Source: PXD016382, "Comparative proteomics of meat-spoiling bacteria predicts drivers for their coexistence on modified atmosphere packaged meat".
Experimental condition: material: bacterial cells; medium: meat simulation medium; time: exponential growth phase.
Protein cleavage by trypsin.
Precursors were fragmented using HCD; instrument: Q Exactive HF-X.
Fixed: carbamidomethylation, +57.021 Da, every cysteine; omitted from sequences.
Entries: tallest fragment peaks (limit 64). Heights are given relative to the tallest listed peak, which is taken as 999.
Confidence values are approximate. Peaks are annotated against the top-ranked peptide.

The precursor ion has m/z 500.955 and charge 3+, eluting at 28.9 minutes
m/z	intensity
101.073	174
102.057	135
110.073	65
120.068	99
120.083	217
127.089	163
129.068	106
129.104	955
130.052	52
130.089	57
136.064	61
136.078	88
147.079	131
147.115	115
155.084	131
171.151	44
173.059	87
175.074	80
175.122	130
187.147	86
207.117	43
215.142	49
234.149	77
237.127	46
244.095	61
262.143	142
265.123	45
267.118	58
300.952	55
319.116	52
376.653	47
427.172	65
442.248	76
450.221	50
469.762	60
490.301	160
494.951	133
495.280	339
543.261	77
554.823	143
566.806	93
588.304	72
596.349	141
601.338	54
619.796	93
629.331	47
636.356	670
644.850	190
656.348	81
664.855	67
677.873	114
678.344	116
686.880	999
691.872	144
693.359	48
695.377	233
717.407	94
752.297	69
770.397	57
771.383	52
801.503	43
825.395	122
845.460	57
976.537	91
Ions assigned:
mz,ion
175.122,y1
490.301,y9²⁺
554.823,y10²⁺
636.356,y11²⁺
686.880,y12²⁺
677.873,y12-H2O²⁺
494.951,precursor-H2O³⁺
495.280,precursor-NH3³⁺
102.057,Imm-E
136.078,Imm-Y
Top candidate: KTYEAVGRPLPNR (prob. 99%)
Modified residues: none
Chemical formula: C66H109N21O19
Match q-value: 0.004
From protein: Dihydrofolate reductase (dfrA, A0A1D2KV79)
Position in protein: 45-57
Organism: Brochothrix thermosphacta
Precursor neutral mass: 1499.843 Da